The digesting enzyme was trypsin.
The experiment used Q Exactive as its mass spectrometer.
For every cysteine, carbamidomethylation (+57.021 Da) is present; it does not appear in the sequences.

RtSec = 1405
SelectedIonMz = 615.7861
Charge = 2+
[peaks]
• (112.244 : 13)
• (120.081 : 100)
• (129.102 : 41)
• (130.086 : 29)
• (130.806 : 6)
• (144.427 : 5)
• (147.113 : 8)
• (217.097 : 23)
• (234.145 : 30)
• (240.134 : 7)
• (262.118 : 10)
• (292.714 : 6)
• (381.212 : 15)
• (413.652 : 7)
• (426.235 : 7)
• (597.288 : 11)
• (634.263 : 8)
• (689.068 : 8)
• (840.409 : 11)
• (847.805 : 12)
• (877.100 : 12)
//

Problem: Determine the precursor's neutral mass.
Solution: 1229.558 Da [(m/z − 1.00728) × 2].

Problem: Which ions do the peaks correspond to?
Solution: 120.081 imm. F; 129.102 y1-H2O+; 130.086 y1-NH3+; 147.113 y1+; 234.145 y2+; 262.118 b2+; 381.212 y3+; 597.288 y5+; 840.409 y7+

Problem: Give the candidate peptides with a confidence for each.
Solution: FNEKDSEFSK (prob. 99%)

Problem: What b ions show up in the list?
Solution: b2.

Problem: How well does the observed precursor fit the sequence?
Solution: The calculated value is m/z 615.7855, and the resulting error is +1.0 ppm.

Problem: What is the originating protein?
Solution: Glycogen synthase (glgA, S6A4N1, Treponema pedis), residues 151 to 160.